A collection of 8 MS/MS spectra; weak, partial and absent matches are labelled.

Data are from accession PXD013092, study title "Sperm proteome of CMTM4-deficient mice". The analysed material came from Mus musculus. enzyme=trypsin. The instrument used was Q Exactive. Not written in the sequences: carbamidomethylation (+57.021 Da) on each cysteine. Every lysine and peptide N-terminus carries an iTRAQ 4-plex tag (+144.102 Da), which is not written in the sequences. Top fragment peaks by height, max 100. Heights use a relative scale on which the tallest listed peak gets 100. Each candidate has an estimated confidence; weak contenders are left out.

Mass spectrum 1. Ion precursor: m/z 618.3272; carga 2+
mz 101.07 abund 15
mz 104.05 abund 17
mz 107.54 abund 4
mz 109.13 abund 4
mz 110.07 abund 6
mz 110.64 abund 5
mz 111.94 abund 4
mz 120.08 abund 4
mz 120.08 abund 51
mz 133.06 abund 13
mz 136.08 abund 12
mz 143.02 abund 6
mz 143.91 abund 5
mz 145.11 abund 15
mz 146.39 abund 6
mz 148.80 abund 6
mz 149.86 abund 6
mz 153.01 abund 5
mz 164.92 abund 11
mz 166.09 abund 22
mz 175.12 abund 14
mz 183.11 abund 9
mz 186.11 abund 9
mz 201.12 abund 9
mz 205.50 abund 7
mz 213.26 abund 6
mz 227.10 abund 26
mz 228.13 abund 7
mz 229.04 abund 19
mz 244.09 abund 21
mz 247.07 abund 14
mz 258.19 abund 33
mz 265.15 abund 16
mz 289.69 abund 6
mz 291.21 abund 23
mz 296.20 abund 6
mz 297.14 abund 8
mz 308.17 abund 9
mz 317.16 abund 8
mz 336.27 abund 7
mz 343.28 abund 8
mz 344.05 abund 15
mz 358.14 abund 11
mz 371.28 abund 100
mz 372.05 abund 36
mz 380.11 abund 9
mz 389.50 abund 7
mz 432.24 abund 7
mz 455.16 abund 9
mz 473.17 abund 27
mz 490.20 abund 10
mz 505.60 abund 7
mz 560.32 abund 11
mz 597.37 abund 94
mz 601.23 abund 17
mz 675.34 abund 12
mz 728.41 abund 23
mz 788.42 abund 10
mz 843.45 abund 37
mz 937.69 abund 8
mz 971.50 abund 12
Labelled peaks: {"b2": 371.28, "b4": 597.37, "immonium F": 120.08, "b6": 843.45, "b1": 258.19, "int(PEMD)": 473.17, "int(PE)": 227.10, "b5": 728.41, "y1": 166.09, "int(DQ)": 244.09, "int(PEMDQ)": 601.23, "immonium M": 104.05, "y2": 265.15, "immonium Q": 101.07, "intact tag": 145.11, "int(MD)": 247.07, "b7": 971.50, "int(PEM)": 358.14, "a2": 343.28, "int(QV)": 228.13}
Proposed sequence: LIPEMDQVF
Match confidence: almost certain, 99%
Runners-up: nothing close
Modified residues: only the fixed ones; Peptide ends: one end was not made by the enzyme; Order taken from the database: P3-E4

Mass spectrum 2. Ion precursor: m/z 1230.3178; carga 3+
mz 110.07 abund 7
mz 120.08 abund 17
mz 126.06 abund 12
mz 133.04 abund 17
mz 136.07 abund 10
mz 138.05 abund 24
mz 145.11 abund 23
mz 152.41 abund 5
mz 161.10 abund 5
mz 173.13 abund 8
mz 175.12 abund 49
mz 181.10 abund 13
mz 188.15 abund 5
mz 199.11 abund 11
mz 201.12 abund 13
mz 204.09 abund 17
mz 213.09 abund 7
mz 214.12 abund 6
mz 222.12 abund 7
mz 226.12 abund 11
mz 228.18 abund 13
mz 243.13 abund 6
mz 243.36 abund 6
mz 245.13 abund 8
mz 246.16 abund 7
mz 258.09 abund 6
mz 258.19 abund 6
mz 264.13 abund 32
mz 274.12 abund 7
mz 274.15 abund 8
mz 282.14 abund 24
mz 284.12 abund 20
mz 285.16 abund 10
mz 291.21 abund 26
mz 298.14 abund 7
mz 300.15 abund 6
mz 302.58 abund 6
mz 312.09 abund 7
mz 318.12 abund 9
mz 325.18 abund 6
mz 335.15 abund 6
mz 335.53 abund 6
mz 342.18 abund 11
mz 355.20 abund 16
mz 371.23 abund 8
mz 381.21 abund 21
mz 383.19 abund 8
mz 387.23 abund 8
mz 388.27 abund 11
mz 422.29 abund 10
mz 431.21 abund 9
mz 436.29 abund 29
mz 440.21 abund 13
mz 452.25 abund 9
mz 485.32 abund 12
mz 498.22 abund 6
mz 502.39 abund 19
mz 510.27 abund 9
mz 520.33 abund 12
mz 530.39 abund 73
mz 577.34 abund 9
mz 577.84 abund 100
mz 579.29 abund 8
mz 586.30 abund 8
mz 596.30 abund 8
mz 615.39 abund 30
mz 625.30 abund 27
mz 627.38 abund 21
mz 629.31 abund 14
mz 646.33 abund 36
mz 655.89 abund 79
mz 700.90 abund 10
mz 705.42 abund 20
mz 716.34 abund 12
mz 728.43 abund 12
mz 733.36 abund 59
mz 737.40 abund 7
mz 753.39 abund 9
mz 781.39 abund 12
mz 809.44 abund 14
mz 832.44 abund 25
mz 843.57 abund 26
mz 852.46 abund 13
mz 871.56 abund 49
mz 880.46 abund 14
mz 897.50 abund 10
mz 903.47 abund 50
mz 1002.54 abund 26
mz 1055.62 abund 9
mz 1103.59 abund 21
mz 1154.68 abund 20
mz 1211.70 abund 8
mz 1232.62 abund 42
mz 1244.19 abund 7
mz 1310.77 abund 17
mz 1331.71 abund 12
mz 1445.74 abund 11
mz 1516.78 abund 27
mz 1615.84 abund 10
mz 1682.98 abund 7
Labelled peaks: {"b8^2": 577.84, "b10^2": 655.89, "b2": 530.39, "y6": 733.36, "y8": 903.47, "y1": 175.12, "b5": 871.56, "y11": 1232.62, "y5": 646.33, "b5^2": 436.29, "int(PPFPAD)": 625.30, "y14": 1516.78, "y9": 1002.54, "a5": 843.57, "y7": 832.44, "int(PTT-H2O)": 282.14, "intact tag": 145.11, "b9^2": 627.38, "y10": 1103.59, "int(PAD)": 284.12, "b8": 1154.68, "b11^2": 705.42, "a2": 502.39, "b10": 1310.77, "immonium C(cam)": 133.04, "immonium F": 120.08, "int(AVSP)": 355.20, "y5-NH3": 629.31, "int(PADVG)": 440.21, "int(PT-H2O)": 181.10, "int(TV)": 201.12, "y12": 1331.71, "b7^2": 520.33, "y6-NH3": 716.34, "int(PPF)": 342.18, "y13": 1445.74, "int(PT)": 199.11, "y15": 1615.84, "int(VAN)": 285.16, "int(PPFPA)": 510.27, "y3-NH3": 431.21, "y2-NH3": 318.12, "int(TVAV)": 371.23, "int(PADV)": 383.19, "int(TV-CO)": 173.13, "int(PF)": 245.13, "int(IC)": 274.12, "b1": 258.19, "y2": 335.15, "int(PTT)": 300.15, "int(CP)": 258.09, "int(NV)": 214.12}
Proposed sequence: LKPPFPADVGVFGCPTTVANVETVAVSPTICR selected as M+1
Match confidence: almost certain, 99%
Runners-up: nothing close
Modified residues: only the fixed ones; Order taken from the database: P3-F5, P6-A7, F12-T17, P28-I30

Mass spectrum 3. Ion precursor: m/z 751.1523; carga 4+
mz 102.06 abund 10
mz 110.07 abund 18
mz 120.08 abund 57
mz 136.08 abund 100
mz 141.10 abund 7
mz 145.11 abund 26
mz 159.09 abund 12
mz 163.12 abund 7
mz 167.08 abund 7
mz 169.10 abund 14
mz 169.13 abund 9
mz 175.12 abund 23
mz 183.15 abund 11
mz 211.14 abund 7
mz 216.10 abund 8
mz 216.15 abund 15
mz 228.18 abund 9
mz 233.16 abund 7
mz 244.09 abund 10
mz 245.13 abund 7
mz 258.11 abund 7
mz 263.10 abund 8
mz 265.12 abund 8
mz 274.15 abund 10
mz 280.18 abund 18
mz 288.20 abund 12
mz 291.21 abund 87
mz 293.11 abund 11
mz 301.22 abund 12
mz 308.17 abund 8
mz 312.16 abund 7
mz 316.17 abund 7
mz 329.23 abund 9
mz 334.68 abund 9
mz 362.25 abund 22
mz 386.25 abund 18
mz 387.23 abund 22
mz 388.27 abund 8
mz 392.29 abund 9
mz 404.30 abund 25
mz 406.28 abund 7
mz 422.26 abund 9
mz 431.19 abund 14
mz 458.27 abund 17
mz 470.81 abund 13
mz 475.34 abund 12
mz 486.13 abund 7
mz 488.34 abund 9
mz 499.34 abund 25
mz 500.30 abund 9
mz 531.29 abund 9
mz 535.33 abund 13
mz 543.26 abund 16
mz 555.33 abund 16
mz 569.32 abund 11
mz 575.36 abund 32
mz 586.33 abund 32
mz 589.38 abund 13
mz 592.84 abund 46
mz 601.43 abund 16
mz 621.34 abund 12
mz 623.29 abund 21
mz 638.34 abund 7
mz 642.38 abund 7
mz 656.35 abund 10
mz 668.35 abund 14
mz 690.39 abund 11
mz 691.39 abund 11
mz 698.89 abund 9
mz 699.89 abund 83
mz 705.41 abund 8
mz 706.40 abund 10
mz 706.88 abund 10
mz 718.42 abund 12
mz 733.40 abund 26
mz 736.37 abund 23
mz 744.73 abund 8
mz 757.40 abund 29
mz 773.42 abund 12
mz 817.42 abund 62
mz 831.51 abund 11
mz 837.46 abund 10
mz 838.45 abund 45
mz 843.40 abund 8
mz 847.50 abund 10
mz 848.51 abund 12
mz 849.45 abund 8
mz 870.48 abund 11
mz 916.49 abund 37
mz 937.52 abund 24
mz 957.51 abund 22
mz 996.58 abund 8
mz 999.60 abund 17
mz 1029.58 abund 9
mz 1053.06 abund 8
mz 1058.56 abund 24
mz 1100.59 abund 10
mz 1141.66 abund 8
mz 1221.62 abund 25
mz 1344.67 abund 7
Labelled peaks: {"immonium Y": 136.08, "b10^2": 699.89, "immonium F": 120.08, "b8^2": 592.84, "y7": 838.45, "intact tag": 145.11, "y8": 937.52, "y1": 175.12, "immonium H": 110.07, "b3": 601.43, "b1": 216.15, "y5": 668.35, "b7^2": 535.33, "b6^2": 470.81, "b3^2": 301.22, "y2": 288.20, "b11^2": 773.42, "immonium E": 102.06, "y9": 1100.59, "y4": 531.29, "y5^2": 334.68, "b2": 488.34, "int(GLH)": 308.17, "b9^2": 642.38, "b5^2": 406.28}
Proposed sequence: AKLPLEEDVDFINEYVGLHNELR
Match confidence: almost certain, 99%
Runners-up: nothing close
Modified residues: only the fixed ones; Peptide ends: one end was not made by the enzyme; Order taken from the database: P4-L5, I12-E14, G17-L18, N20-E21

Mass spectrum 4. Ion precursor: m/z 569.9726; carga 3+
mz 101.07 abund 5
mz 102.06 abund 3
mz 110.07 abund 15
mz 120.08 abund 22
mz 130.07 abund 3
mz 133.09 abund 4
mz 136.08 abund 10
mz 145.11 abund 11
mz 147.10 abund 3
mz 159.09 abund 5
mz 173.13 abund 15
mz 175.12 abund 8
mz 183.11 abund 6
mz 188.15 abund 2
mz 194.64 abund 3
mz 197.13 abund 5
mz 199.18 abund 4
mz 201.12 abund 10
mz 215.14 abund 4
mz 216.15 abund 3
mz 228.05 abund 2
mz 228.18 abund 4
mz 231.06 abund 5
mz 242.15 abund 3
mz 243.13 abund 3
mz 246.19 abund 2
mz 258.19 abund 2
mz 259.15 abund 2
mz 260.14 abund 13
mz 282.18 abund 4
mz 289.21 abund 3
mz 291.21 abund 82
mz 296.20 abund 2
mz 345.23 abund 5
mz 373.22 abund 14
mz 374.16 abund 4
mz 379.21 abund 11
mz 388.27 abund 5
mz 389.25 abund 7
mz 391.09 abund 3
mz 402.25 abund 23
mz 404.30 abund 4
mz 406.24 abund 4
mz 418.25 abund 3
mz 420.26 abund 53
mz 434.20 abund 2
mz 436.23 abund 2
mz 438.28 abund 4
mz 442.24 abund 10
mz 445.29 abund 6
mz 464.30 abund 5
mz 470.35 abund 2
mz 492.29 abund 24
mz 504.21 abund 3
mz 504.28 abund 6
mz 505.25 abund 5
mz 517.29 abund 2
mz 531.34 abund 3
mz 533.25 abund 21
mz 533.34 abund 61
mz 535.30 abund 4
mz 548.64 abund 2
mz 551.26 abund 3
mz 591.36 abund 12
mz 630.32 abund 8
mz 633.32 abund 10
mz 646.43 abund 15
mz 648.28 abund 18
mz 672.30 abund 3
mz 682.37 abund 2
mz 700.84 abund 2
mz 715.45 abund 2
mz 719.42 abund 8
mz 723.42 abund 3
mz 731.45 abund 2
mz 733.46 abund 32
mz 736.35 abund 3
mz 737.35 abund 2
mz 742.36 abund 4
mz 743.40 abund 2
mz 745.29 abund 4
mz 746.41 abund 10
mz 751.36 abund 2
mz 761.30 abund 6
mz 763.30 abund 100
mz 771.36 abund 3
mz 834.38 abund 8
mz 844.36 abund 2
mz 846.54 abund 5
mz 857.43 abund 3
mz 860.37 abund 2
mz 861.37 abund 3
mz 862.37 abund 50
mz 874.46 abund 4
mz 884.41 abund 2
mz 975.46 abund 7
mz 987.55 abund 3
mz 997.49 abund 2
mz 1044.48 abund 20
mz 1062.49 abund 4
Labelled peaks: {"b5": 763.30, "y1": 291.21, "y3": 533.34, "y2": 420.26, "b6": 862.37, "y5": 733.46, "y2-H2O": 402.25, "b3": 533.25, "b8-H2O": 1044.48, "b4": 648.28, "int(LS-CO)": 173.13, "y4": 646.43, "b2": 373.22, "b1": 260.14, "intact tag": 145.11, "int(LS)": 201.12, "a6": 834.38, "b7": 975.46, "int(LS-H2O)": 183.11, "y7-H2O^2": 464.30, "y6": 846.54, "a3": 505.25, "a2": 345.23, "int(N(deam)D)": 231.06, "b5-H2O": 745.29, "b8": 1062.49, "int(LE-CO)": 215.14, "int(LE)": 243.13, "int(CN(deam)D)": 391.09, "immonium E": 102.06, "y5-H2O": 715.45, "b6-H2O": 844.36}
Proposed sequence: DICN(deam)DVLSLLEK
Match confidence: almost certain, 99%
Runners-up: nothing close
Modified residues: deamidation on N4; Order taken from the database: none

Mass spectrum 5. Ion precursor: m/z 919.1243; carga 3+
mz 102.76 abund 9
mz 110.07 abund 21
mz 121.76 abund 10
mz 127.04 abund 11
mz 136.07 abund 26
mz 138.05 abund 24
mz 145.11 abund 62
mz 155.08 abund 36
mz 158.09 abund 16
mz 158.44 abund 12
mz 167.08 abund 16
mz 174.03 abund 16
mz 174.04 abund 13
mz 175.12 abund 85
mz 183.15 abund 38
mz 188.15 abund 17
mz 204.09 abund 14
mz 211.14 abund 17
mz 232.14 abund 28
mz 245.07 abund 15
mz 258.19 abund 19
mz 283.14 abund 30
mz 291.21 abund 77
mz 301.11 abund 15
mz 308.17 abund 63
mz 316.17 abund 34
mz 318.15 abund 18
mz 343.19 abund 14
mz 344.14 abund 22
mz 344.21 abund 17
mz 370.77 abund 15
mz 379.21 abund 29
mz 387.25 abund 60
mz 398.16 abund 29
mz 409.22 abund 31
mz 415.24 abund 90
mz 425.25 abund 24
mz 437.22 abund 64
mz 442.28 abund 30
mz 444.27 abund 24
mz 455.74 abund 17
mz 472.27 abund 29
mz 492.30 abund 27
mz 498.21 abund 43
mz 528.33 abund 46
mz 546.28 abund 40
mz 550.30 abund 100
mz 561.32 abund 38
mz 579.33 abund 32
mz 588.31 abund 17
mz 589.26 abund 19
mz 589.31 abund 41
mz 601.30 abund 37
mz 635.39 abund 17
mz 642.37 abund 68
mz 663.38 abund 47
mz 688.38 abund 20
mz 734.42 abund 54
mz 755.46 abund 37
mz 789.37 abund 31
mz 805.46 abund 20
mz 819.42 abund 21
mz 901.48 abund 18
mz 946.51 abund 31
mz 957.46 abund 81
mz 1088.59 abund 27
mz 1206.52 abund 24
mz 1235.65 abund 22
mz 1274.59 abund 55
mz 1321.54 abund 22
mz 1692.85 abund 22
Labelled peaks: {"b3": 415.24, "y1": 175.12, "y8": 957.46, "b5": 642.37, "intact tag": 145.11, "a3": 387.25, "y11": 1274.59, "b4": 528.33, "y4": 546.28, "b6": 755.46, "b2": 316.17, "y3": 409.22, "int(PAN)": 283.14, "immonium Y": 136.07, "immonium H": 110.07, "int(PGY)": 318.15, "y1-NH3": 158.09, "int(N(deam)GAG)": 301.11}
Proposed sequence: GNVLNLN(deam)GAGDPLTPGYPANEHAYR
Match confidence: more likely than not, 75%
Runners-up: GNVLNLNGAGDPLTPGYPANEHAYR selected as M+1, less likely, 15%

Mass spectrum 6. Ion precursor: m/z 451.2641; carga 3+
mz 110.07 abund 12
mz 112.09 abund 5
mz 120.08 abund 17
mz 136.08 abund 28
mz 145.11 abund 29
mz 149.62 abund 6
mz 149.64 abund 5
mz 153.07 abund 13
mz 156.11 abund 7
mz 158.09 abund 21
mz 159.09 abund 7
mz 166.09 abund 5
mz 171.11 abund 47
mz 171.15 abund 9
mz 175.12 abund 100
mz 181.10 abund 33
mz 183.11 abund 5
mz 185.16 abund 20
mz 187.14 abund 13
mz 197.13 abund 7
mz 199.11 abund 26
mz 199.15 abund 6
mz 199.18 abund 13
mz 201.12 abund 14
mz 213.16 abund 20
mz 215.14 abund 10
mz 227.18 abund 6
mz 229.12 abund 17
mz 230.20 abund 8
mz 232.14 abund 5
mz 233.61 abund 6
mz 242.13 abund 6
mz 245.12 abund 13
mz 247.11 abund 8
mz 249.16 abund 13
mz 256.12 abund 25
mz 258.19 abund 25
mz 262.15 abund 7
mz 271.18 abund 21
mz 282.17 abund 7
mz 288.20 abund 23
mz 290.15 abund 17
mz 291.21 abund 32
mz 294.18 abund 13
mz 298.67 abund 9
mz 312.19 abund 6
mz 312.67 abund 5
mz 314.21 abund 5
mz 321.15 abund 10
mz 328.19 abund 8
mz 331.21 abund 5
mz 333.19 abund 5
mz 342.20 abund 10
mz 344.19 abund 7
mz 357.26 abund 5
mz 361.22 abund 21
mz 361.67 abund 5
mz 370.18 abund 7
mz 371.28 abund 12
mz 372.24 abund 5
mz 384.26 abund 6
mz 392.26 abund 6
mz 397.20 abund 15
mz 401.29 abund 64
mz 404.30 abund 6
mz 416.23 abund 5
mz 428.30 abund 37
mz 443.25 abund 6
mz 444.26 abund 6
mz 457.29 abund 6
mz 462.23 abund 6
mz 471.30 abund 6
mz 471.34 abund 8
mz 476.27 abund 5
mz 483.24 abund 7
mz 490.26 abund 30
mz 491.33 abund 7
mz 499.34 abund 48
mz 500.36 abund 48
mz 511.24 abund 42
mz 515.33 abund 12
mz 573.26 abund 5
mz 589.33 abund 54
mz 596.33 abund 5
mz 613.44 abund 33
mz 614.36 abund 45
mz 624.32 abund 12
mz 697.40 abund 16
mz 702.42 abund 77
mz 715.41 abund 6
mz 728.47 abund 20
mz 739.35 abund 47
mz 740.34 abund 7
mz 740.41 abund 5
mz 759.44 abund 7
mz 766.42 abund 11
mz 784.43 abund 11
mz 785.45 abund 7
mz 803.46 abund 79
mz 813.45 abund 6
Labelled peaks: {"y1": 175.12, "y3": 401.29, "y4": 500.36, "b5": 739.35, "b3": 511.24, "y5": 613.44, "intact tag": 145.11, "b3^2": 256.12, "y2": 288.20, "y2-NH3": 271.18, "y1-NH3": 158.09, "y6": 728.47, "b2": 397.20, "immonium H": 110.07, "b4": 624.32, "int(LDL)": 342.20, "int(DLV)": 328.19, "b1": 282.17, "b5^2": 370.18, "a3": 483.24, "y3-NH3": 384.26, "b5-NH3^2": 361.67, "immonium R-NH3": 112.09, "a4": 596.33, "b4^2": 312.67}
Proposed sequence: HN(deam)NLDLVIIR
Match confidence: highly likely, 90%
Runners-up: HNN(deam)LDLVIIR, less likely, 5%
Modified residues: deamidation on N2; Order taken from the database: none

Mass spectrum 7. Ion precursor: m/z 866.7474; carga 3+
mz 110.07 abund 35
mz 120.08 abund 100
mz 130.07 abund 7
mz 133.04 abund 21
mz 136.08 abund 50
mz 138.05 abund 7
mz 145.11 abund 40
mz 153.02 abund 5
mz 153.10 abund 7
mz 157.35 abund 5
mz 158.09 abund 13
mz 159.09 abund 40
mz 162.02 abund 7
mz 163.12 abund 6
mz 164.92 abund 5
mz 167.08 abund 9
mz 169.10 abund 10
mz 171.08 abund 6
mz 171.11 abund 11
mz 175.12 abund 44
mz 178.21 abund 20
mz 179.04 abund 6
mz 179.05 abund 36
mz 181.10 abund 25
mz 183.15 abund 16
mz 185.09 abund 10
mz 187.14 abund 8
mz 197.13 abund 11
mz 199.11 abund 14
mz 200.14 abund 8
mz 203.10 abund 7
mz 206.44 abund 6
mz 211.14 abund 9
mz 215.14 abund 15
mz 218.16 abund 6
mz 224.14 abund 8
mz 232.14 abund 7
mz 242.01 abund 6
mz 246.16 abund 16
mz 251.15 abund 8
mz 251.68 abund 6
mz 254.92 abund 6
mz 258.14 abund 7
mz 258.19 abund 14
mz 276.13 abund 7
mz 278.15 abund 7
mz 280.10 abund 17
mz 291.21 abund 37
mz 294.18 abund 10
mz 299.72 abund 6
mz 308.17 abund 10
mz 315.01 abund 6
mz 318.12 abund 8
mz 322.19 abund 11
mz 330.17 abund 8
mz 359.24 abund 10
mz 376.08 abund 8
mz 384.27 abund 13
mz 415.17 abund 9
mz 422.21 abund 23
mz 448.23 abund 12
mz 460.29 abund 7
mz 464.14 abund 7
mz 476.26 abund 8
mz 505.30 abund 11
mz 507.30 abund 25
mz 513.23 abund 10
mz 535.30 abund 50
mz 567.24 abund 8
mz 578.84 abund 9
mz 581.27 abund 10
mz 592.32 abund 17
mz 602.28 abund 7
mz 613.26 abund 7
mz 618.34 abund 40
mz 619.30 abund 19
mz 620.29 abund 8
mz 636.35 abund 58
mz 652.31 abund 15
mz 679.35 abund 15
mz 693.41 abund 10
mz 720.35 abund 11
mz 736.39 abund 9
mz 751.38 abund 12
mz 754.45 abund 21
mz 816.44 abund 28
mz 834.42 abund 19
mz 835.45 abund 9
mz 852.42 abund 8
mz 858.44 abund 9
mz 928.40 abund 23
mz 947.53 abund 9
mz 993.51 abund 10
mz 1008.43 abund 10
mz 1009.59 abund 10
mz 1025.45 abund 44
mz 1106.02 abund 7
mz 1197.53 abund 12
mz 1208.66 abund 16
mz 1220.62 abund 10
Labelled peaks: {"immonium F": 120.08, "b4": 636.35, "b3": 535.30, "immonium Y": 136.08, "y1": 175.12, "y9": 1025.45, "b4-H2O": 618.34, "intact tag": 145.11, "b6-H2O": 816.44, "a3": 507.30, "b2": 422.21, "y8": 928.40, "immonium C(cam)": 133.04, "y5": 619.30, "y1-NH3": 158.09, "y11": 1197.53, "y3": 448.23, "b1": 308.17, "y9^2": 513.23, "b7": 947.53, "y2-NH3": 318.12}
Proposed sequence: YNLTPTIFFCATPPD(-h2o)DGNLCR
Match confidence: about even, 45%
Runners-up: YNLTPTIFFCATPPDD(-h2o)GNLCR, about even, 45%

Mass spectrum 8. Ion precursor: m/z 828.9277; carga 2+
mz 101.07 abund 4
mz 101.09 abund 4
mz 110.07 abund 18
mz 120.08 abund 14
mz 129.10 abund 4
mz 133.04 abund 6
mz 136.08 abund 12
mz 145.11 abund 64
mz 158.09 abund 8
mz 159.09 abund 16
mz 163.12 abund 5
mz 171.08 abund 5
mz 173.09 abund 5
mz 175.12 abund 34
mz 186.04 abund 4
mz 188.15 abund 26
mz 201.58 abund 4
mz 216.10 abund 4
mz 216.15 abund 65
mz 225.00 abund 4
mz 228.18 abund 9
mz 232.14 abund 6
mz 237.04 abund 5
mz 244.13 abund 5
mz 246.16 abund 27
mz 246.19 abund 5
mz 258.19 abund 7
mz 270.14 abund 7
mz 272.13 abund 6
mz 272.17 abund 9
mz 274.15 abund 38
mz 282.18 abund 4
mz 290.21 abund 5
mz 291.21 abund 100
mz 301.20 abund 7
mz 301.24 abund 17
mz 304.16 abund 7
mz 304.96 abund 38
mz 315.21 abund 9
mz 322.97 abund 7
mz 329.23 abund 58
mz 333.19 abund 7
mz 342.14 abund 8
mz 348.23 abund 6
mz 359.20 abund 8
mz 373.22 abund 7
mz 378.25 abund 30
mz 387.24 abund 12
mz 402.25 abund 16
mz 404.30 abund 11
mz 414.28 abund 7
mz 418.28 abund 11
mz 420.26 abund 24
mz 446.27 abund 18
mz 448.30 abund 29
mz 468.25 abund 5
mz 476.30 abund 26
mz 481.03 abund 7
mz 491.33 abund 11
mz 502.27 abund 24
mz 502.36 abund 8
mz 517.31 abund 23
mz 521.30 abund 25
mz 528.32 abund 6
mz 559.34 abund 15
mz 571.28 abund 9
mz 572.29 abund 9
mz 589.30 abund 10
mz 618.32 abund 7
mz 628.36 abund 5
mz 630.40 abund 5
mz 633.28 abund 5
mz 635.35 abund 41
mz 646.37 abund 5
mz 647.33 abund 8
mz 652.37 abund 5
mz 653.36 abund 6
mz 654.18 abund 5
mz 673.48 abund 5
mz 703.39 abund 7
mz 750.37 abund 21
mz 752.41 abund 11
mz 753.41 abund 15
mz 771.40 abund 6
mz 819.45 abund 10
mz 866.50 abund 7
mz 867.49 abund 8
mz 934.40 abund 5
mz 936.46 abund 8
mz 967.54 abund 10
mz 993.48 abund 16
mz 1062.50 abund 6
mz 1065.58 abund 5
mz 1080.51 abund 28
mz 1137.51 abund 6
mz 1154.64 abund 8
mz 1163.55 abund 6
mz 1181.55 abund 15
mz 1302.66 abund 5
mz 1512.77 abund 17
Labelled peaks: {"y1": 291.21, "b1": 216.15, "intact tag": 145.11, "b2": 329.23, "y4": 635.35, "a3": 448.30, "y8": 1080.51, "b3": 476.30, "a1": 188.15, "y3": 521.30, "y2": 420.26, "y5": 750.37, "a2": 301.24, "immonium W": 159.09, "y7": 993.48, "y2-H2O": 402.25, "y9": 1181.55, "b4-H2O": 559.34, "immonium F": 120.08, "y6": 936.46, "y4-NH3": 618.32, "b6-H2O": 703.39, "y8-H2O": 1062.50, "y9-H2O": 1163.55, "b5-H2O": 646.37, "int(NT)": 216.10}
Proposed sequence: ALFTSGWN(deam)NTEK
Match confidence: almost certain, 98%
Runners-up: nothing close
Modified residues: deamidation on N8; Order taken from the database: none